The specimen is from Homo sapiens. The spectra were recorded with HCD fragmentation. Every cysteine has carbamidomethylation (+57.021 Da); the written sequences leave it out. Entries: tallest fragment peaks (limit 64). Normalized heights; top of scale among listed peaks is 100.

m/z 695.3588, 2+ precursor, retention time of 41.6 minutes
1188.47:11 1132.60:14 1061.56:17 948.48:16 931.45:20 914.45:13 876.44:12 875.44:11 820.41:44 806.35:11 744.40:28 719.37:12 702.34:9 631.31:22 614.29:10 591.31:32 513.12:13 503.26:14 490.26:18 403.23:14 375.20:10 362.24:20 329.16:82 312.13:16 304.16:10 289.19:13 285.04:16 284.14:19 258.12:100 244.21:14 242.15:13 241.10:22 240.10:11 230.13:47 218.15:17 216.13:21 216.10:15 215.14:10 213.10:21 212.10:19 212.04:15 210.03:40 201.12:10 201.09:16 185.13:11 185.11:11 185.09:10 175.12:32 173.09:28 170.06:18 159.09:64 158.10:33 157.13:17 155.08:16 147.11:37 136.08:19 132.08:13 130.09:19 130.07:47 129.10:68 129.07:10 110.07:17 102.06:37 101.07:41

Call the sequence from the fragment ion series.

A precursor at m/z 695.3588 with charge 2+ means a neutral mass of 1388.703 Da.

y series, C-terminal end first, starting from the mass of water plus a proton (19.018):
y1 147.11: +128.09 = K
y2 218.15: +71.04 = A
y3 289.19: +71.04 = A
y4 403.23: +114.04 = N
y5 490.26: +87.03 = S
y6 591.31: +101.05 = T
y7 719.37: +128.06 = Q
y8 820.41: +101.04 = T
y9 948.48: +128.07 = Q
y10 1061.56: +113.08 = L/I
y11 1132.60: +71.04 = A
MH+ minus the last y ion: 257.11 = a gap that could be A + W, or E + Q

b ladder, read from the N-terminal end, beginning with a proton (1.007):
b2 258.12: +257.11 = a gap that could be A + W, or E + Q
b3 329.16: +71.04 = A

Partial sequence: [257.11 Da]ALQTQTSNAAK. Leu and Ile weigh the same, so both are written L.

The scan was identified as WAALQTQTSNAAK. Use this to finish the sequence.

257.11 Da is WA, whose residues add up to 257.116.
The whole peptide comes to 1388.705 Da, against 1388.703 measured.

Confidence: 0.99
Assigned peaks:
258.12  b2
329.16  b3
129.10  y1-18
159.09  immonium W
230.13  a2
820.41  y8
101.07  immonium Q
147.11  y1
591.31  y6
931.45  y9-17
130.09  y1-17
490.26  y5
218.15  y2
1061.56  y10
948.48  y9
403.23  y4
1132.60  y11
289.19  y3
719.37  y7
201.12  y2-17
702.34  y7-17